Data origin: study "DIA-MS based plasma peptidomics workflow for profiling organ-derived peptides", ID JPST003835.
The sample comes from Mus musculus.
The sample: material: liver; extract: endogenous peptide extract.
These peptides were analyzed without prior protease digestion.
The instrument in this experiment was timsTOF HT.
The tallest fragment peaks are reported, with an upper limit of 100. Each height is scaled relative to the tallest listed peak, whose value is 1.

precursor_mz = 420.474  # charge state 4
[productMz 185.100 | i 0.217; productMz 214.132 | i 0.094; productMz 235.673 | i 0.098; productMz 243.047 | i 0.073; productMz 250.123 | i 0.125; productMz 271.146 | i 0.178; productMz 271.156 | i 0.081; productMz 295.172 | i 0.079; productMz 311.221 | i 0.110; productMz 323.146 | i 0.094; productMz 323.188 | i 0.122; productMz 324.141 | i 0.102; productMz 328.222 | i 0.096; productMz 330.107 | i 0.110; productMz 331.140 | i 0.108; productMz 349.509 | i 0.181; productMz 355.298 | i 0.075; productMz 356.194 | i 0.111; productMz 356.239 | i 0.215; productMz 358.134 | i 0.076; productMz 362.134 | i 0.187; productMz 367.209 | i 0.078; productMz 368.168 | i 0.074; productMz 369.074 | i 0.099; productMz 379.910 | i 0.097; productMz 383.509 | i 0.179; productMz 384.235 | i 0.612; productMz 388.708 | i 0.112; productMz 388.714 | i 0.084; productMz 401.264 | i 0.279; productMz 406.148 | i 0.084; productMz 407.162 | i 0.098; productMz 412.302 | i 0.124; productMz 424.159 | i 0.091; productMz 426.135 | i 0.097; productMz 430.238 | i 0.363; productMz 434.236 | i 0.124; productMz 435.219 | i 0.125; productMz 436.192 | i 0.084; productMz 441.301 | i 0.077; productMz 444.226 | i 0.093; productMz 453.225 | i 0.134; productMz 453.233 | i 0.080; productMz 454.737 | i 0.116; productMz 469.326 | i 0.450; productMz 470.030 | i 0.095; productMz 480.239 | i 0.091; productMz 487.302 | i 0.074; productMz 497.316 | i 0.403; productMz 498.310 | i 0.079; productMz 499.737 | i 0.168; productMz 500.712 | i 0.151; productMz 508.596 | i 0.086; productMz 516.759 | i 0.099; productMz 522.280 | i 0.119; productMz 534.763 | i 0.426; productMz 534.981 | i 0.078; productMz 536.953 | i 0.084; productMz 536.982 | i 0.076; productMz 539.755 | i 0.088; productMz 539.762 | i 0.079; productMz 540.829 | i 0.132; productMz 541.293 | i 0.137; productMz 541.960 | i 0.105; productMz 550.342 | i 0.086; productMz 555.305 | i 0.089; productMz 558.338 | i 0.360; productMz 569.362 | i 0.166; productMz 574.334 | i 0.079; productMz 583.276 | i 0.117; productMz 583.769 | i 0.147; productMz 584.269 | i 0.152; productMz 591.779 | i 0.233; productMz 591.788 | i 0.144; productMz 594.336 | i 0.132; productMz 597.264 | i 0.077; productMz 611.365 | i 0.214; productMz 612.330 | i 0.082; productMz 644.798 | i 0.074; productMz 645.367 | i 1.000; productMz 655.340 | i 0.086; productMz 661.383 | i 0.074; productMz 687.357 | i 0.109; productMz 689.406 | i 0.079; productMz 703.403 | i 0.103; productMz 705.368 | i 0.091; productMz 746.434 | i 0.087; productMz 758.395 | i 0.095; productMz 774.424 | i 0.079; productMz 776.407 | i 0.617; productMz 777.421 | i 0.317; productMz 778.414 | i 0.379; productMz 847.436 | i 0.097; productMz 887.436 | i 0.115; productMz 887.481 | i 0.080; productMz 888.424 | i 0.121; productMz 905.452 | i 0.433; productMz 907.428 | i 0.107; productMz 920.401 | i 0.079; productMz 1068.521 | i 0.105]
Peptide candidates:
1) GGRLINYEMSKRPSA - 99%
Formula: C71H119N23O22S
Calculated mass: 1677.8621 Da
Cleavages seen: 11 of 14
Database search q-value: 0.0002
Protein match: Mitochondrial pyruvate carrier 1 (Mpc1, P63030)
Residues: 95-109
Organism: Mus musculus
Neutral mass: 1677.867 Da
Fragment assignments: 214.132 (int. GR), 271.156 (b3), 323.188 (y6++), 356.239 (a4), 367.209 (b4-NH3), 384.235 (b4), 388.708 (y7++), 430.238 (y4), 444.226 (y8-H2O++), 453.233 (y8++), 469.326 (a5), 497.316 (b5), 522.280 (y13+++), 534.763 (y9++), 541.293 (y14+++), 558.338 (y5), 583.276 (y10-NH3++), 591.779 (y10++), 594.336 (b6-NH3), 611.365 (b6), 645.367 (y6), 746.434 (a7), 758.395 (y7-H2O), 774.424 (b7), 776.407 (y7), 887.436 (y8-H2O), 888.424 (y8-NH3), 905.452 (y8), 1068.521 (y9)